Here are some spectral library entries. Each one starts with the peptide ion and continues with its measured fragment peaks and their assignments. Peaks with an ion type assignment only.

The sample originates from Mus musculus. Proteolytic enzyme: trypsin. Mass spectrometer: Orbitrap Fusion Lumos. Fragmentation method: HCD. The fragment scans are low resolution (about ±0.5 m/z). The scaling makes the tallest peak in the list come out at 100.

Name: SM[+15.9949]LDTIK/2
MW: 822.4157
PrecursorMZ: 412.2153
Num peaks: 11
129.12 100 y1-H2O
147.17 68 y1
235.14 62 b2
260.22 22 y2
330.18 32 b3-H2O
361.24 28 y3
435.22 14 a4
476.23 18 y4
571.45 7 y5-H2O
589.35 41 y5
590.35 13 y5 13C
Reliability: confident

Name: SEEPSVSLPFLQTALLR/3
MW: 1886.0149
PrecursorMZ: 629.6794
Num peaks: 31
175.13 23 y1
189.08 46 a2
217.14 89 b2
288.19 13 y2
346.22 21 b3
472.33 34 y4
529.79 33 y9 2+
573.41 59 y5
574.34 24 y5 13C
683.44 10 y6-H2O
684.48 15 y6-NH3
701.42 78 y6
702.38 22 y6 13C
716.37 9 b7
796.44 8 y7-H2O
797.46 8 y7-NH3
811.38 8 b8-H2O
814.52 48 y7
815.54 17 y7 13C
829.42 11 b8
830.41 6 b8 13C
926.52 4 b9
944.55 5 y8-NH3
961.57 31 y8
962.57 13 y8 13C
1040.63 11 y9-H2O
1058.65 100 y9
1059.64 35 y9 13C
1171.80 4 y10
1258.73 11 y11
1259.77 4 y11 13C
Reliability: confident